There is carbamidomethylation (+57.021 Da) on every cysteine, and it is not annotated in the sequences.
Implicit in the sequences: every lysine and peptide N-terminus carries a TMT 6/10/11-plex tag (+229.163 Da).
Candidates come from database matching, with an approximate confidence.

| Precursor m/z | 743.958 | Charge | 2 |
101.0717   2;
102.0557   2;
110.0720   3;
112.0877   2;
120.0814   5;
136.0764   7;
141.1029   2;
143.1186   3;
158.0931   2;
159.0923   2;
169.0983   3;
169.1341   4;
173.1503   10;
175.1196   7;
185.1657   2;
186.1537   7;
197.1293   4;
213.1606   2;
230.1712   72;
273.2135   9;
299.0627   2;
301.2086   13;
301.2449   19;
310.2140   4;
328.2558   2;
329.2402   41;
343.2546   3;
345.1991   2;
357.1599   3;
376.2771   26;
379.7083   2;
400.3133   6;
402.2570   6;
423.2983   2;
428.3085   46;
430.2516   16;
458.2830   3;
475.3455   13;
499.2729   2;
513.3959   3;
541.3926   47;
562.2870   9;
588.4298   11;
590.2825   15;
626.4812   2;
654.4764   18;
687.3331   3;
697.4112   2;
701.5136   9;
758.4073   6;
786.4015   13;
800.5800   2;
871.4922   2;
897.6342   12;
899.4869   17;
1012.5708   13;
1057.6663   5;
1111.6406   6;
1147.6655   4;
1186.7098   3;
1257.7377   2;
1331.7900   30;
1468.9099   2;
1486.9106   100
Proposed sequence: AECPVLLVK (99%)
Elemental formula: C62[13C]8H121N13[15N]2O17S
Theoretical neutral mass: 1485.8995 Da
Bonds covered: 8 of 8
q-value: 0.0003
Precursor neutral mass: 1485.901 Da
Identified fragments:
102.0557 → immonium E
230.1712 → tag ion
273.2135 → a1
301.2086 → b1
310.2140 → int(PVL)
357.1599 → int(CPV)
376.2771 → y1
402.2570 → a2
423.2983 → int(PVLL)
430.2516 → b2
475.3455 → y2
562.2870 → a3
588.4298 → y3
590.2825 → b3
687.3331 → b4
701.5136 → y4
758.4073 → a5
786.4015 → b5
800.5800 → y5
871.4922 → a6
897.6342 → y6
899.4869 → b6
1012.5708 → b7
1057.6663 → y7
1111.6406 → b8
1186.7098 → y8
1486.9106 → p

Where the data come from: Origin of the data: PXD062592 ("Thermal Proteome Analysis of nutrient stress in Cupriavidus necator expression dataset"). The sample derives from Cupriavidus necator H16. Sample details: strain: H16; material: cells. The peptides come from proteins digested with trypsin. Recorded on Q Exactive. Peaks come from MaxQuant's processed lists, in which most multiply charged fragments are given as 1+.